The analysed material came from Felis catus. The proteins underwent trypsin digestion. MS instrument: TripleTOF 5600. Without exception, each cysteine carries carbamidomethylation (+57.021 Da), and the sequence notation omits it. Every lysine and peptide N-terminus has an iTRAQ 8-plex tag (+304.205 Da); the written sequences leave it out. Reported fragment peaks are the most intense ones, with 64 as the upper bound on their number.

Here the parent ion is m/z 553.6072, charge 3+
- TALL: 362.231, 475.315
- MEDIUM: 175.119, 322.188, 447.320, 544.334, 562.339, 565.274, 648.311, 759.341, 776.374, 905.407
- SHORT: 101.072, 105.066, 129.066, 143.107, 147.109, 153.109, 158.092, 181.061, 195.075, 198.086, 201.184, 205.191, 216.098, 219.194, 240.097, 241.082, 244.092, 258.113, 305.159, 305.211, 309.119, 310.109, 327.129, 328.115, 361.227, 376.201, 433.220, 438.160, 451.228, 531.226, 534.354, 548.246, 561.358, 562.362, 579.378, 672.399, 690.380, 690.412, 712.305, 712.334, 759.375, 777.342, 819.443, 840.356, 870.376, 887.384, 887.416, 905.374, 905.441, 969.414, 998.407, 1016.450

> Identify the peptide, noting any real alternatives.
GISQEQM[Oxidation]NEFR
Chance of being right: 99%
Competing matches: none close

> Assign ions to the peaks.
imm. Q at 101.07, y1-NH3+ at 158.09, y1+ at 175.12, internal SQ-H2O at 198.09, internal SQ at 216.10, internal NE at 244.09, y2-NH3+ at 305.16, whole tag at 305.21, y2+ at 322.19, b1+ at 362.23, y3-H2O+ at 433.22, a2+ at 447.32, y3+ at 451.23, b2+ at 475.32, a3+ at 534.35, b3-H2O+ at 544.33, y4-NH3+ at 548.25, y4+ at 565.27, y5-CH4SO+ at 648.31, b4-H2O+ at 672.40, b4+ at 690.41, y5+ at 712.31, b5+ at 819.44, y6+ at 840.36, y7-CH4SO+ at 905.41, y7+ at 969.41

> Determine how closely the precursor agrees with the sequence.
Against the calculated m/z of 553.6085, the error is -2.4 ppm.